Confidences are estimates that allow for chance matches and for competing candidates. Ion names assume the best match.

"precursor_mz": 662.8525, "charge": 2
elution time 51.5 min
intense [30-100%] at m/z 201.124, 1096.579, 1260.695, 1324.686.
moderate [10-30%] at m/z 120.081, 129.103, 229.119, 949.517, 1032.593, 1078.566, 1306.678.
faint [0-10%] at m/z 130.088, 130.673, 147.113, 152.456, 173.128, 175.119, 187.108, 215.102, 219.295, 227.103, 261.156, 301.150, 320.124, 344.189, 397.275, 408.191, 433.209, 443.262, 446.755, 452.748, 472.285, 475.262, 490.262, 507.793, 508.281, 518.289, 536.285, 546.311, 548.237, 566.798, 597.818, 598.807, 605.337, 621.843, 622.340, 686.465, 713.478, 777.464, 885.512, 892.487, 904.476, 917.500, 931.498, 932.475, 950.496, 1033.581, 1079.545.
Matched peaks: y1 at 147.11 | y2 at 261.16 | y3 at 408.19 | y4 at 536.29 | y6 at 777.46 | y7 at 892.49 | y7^2 at 446.76 | y8 at 949.52 | y8^2 at 475.26 | y9 at 1096.58 | y10^2 at 605.34 | b2 at 229.12 | b4 at 433.21 | b5 at 548.24 | b8 at 917.50 | y1-H2O at 129.10 | y1-NH3 at 130.09 | y4-CH4SO at 472.29 | y8-CH4SO at 885.51 | y8-H2O at 931.50 | y8-NH3 at 932.48 | y8-CH4SO^2 at 443.26 | y9-H2O at 1078.57 | y9-NH3 at 1079.55 | a2 at 201.12 | p at 1324.69 | internal FGD at 320.12 | immonium F at 120.08
Peptide matches: {"DIFGDLKKM[+15.9949]NK": "firm"}
Modifications: oxidation on M9
Matched intensity: 71%
Backbone bonds with an ion: 9 of 10
Protein match: Signal peptidase complex catalytic subunit SEC11C (SEC11C, Q9BY50)
Species: Homo sapiens
Residues whose order the peaks leave open: L6-K7

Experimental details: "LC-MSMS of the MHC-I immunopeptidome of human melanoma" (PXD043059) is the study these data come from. Source organism: Homo sapiens. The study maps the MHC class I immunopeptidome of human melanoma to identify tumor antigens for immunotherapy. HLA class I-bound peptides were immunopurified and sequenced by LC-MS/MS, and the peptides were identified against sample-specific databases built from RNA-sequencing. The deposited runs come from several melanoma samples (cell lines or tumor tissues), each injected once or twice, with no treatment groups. Experimental condition: extract: MHC class I immunoprecipitated peptides. No enzymatic digestion preceded the measurement of these peptides. Run on orbitrap.